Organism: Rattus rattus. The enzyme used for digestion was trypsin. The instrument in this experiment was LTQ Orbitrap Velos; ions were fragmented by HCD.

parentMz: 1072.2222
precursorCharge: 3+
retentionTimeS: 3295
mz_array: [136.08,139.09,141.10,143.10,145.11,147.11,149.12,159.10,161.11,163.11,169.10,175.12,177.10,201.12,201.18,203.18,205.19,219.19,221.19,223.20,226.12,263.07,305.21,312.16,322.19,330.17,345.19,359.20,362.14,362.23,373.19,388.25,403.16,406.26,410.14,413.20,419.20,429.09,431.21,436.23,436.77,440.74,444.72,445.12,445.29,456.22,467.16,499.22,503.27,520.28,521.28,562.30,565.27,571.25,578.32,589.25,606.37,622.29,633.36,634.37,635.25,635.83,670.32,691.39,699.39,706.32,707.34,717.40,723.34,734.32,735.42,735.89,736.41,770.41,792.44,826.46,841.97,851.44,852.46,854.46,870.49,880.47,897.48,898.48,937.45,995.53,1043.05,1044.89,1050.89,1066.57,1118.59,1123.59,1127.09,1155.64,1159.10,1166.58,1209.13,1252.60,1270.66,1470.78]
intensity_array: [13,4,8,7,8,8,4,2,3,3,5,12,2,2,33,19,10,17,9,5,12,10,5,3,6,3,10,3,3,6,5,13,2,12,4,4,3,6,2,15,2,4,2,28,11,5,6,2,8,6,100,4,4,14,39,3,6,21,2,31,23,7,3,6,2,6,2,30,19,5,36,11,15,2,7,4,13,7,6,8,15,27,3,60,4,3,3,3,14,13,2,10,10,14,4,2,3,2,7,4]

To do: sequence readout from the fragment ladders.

The precursor at m/z 1072.2222 with charge 3+ has a neutral mass of 3213.645 Da.

y ladder as read from the C-terminus, with water plus a proton (19.018) as the base:
y1 175.12: +156.10 = R
y2 322.19: +147.07 = F
y3 436.23: +114.04 = N
y4 565.27: +129.04 = E
y5 622.29: +57.02 = G
y6 723.34: +101.05 = T
y7 1155.64: +432.30 = K(+304.21)
y 1470.78: +315.14 = a gap, perhaps E + W
The last y ion falls 1743.87 short of MH+, which corresponds to a gap (residues unknown)

From the N-terminus, the b series, with one proton (1.007) as its origin:
b1 406.26: +405.25 = T with the terminal +304.21
b2 521.28: +115.02 = D
b3 634.37: +113.09 = L/I
b4 735.42: +101.05 = T
b5 898.48: +163.06 = Y
b6 995.53: +97.05 = P
b7 1066.57: +71.04 = A
b8 1123.59: +57.02 = G
b9 1270.66: +147.07 = F

Given the precursor mass, the b ion at 1270.66 and the y ion at 1470.78 break bonds that are 474.22 apart: a gap (residues unknown)

So far the sequence reads [iTRAQ8plex]-TDLTYPAGF<gap 474.22><gap 315.14>K[iTRAQ8plex]TGENFR, with masses in place of the unread parts. Mass does not tell L from I, so L stands for either.

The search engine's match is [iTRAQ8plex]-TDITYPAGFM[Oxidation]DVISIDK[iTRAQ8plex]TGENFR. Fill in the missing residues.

474.22 = M[Oxidation]DVI (calculated 474.215)
315.14 = SID (calculated 315.143)
The peptide's calculated mass is 3213.648 Da.

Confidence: almost certain, 99%
Peak labels:
ion	m/z
imm Y	136.08
internal-PA	169.10
y1	175.12
internal-IS	201.12
internal-PAG	226.12
internal-M[Oxidation]D	263.07
intact tag	305.21
internal-DIT-18	312.16
y2	322.19
internal-DIT	330.17
internal-M[Oxidation]DV	362.14
internal-PAGF	373.19
b1	406.26
internal-FM[Oxidation]D	410.14
y3-17	419.20
y3	436.23
internal-GFM[Oxidation]D	467.16
b2-18	503.27
b2	521.28
y4	565.27
y7^2+	578.32
a3	606.37
y5	622.29
b3	634.37
internal-PAGFM[Oxidation]D	635.25
y8^2+	635.83
y6-17	706.32
b4-18	717.40
y6	723.34
b4	735.42
y10^2+	735.89
y10^2+ 13C	736.41
y11^2+	792.44
y12^2+	841.97
a5	870.49
b5-18	880.47
b5	898.48
b6	995.53
precursor-64^3+	1050.89
b7	1066.57
b8	1123.59
y18-64^2+	1127.09
y7	1155.64
y18^2+	1159.10
b9	1270.66
y10	1470.78